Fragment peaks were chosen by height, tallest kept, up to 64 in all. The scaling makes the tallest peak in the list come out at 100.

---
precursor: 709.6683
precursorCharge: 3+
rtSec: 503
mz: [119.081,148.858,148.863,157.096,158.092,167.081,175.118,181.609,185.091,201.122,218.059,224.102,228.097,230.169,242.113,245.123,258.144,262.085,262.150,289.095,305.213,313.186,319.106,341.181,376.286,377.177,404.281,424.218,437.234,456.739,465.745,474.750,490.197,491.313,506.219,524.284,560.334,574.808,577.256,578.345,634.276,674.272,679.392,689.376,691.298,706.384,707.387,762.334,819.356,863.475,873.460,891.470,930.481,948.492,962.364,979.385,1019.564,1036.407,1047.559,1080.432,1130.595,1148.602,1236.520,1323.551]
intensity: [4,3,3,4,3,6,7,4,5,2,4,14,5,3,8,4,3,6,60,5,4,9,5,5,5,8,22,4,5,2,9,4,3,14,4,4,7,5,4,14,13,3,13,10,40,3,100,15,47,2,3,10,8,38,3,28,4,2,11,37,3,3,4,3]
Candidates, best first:
- [TMTpro]-VSSEPSGVTC[Carbamidomethyl]GAGGAEDSR (secure)
Molecular formula: C78[13C]7H140N24[15N]2O35S
Calculated mass: 2125.9871 Da
Precursor mass error: -1.9 ppm
Matched intensity: 90%
Protein: Thioredoxin domain-containing protein 15 (TXNDC15, Q96J42)
Measured neutral mass: 2125.983 Da
Peak identities: 157.096 internal GV | 158.092 y1-NH3 | 167.081 internal PS-H2O | 175.118 y1 | 185.091 internal PS | 201.122 internal VT | 218.059 internal C[Carbamidomethyl]G | 224.102 internal PSG-H2O | 242.113 internal PSG | 245.123 y2-NH3 | 258.144 internal GVT | 262.085 internal TC[Carbamidomethyl] | 262.150 y2 | 289.095 internal C[Carbamidomethyl]GA | 305.213 whole tag | 319.106 internal TC[Carbamidomethyl]G | 341.181 internal PSGV | 376.286 a1 | 377.177 y3 | 404.281 b1 | 490.197 y10++ | 491.313 b2 | 506.219 y4 | 560.334 b3-H2O | 577.256 y5 | 578.345 b3 | 634.276 y6 | 674.272 y7-NH3 | 679.392 a4 | 689.376 b4-H2O | 691.298 y7 | 707.387 b4 | 762.334 y8 | 819.356 y9 | 863.475 a6 | 873.460 b6-H2O | 891.470 b6 | 930.481 b7-H2O | 948.492 b7 | 962.364 y10-NH3 | 979.385 y10 | 1019.564 a8 | 1047.559 b8 | 1080.432 y11 | 1130.595 b9-H2O | 1148.602 b9 | 1236.520 y13 | 1323.551 y14

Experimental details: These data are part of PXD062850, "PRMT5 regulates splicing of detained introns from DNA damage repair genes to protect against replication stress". The specimen is from Homo sapiens. The sample: material: Merkel cell carcinoma cells. Cleaved with trypsin. Acquisition details: instrument Orbitrap Eclipse, fragmentation HCD.